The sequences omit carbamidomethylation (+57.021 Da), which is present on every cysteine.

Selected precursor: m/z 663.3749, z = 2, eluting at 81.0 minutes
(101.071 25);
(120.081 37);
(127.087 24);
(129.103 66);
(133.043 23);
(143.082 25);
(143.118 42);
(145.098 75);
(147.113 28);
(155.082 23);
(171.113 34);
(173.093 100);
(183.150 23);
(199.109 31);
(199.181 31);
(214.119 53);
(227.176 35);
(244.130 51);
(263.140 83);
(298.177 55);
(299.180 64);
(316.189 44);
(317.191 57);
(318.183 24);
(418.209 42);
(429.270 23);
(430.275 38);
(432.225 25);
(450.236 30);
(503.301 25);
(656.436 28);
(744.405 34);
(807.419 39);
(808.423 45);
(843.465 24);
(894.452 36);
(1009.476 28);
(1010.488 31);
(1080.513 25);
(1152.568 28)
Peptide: AVGPEDTPSVILK
Probability: 70%
Not ruled out: n/a
Fragment annotation:
ion	m/z
y1-H2O+	129.103
a2+	143.118
y1+	147.113
b2+	171.113
y6+	656.436

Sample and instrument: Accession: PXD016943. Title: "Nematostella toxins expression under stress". The sample comes from Nematostella vectensis. The study asks how abiotic stress affects venom (toxin) production in the sea anemone Nematostella vectensis from populations along a latitudinal cline. For proteomics, female polyps from a Massachusetts and a North Carolina population were exposed to a combined stress (heat, salinity, UV) or kept at control conditions, and their proteomes were compared by label-free quantification, with control and stress samples run in pairs and technical triplicates. Experimental condition: material: whole polyps (3 females pooled); strain: North Carolina population; treatment: control (20 °C, normal conditions). Protease used: trypsin. Tandem mass spectra were obtained on Q Exactive by means of HCD fragmentation.